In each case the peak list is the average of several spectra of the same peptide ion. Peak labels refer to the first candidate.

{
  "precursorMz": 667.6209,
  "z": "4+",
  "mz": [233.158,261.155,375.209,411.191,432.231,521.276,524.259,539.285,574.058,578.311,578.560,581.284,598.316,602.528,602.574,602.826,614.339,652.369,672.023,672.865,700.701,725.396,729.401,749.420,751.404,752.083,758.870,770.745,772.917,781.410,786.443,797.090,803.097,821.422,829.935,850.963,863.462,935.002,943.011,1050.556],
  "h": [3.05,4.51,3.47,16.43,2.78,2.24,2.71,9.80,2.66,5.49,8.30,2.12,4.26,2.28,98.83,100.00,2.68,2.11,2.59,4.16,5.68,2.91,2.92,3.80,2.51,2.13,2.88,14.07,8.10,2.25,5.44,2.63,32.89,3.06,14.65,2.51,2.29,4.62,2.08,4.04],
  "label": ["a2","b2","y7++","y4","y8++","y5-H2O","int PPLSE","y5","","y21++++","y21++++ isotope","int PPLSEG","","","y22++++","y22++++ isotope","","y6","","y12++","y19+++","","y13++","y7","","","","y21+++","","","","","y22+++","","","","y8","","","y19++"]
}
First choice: IFPPLSEGQQIIRPLDNPIKPTGH (prob. 0.90)
Mods: none
Molecular formula: C122H195N33O34
Calculated monoisotopic mass: 2666.4544 Da
Order not fixed by the main ion series: I1-F2, P4-L5, S6-I11, R13-D16, P21-H24

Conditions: The sample originates from Zea mays. Peptide fragmentation: CID.